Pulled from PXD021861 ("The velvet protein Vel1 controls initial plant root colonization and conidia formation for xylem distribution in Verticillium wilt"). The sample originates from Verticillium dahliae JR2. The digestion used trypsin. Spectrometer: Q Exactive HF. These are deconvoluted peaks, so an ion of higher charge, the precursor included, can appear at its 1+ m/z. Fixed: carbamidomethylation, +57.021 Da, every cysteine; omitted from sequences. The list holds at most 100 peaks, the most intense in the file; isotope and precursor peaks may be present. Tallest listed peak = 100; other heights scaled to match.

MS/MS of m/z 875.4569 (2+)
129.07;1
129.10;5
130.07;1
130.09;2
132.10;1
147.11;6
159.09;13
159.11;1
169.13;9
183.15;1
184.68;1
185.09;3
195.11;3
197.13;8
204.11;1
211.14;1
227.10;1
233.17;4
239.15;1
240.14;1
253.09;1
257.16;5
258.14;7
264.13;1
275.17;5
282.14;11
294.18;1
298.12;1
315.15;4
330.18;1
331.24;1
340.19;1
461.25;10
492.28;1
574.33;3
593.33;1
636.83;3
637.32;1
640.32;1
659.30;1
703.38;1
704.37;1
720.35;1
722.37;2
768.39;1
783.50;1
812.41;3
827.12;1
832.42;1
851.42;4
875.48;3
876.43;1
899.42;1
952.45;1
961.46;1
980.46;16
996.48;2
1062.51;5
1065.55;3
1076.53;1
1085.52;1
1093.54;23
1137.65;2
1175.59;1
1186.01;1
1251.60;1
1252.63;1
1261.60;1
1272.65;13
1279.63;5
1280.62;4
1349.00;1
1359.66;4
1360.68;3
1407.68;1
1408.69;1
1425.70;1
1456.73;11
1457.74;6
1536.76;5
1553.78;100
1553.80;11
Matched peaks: 147.11 y1 | 275.17 y2 | 461.25 y3 | 574.33 y4 | 703.38 y5 | 832.42 y6 | 961.46 y7 | 1062.51 y8 | 1175.59 y9 | 1272.65 y10 | 636.83 y10++ | 1456.73 y12 | 1553.78 y13 | 197.13 b2 | 294.18 b3 | 129.10 y1-H2O | 130.09 y1-NH3 | 257.16 y2-H2O | 258.14 y2-NH3 | 720.35 y12-NH3++ | 1536.76 y13-NH3 | 768.39 y13-H2O++ | 169.13 a2 | 183.15 int PL-CO | 185.09 int PS | 195.11 int PP | 211.14 int PL | 264.13 int PPS-H2O | 282.14 int PPS | 315.15 int WQ | 492.28 int PPSPL | 159.09 imm. W | 1457.74 y12 M+1
Candidate sequences: {"PVPPSPLTEEEIWQK": 0.99}
Mods: none
Formula: C81H124N18O25
Theoretical neutral mass: 1748.8985 Da
Intensity explained: 67%
Cleavages seen: 12 of 14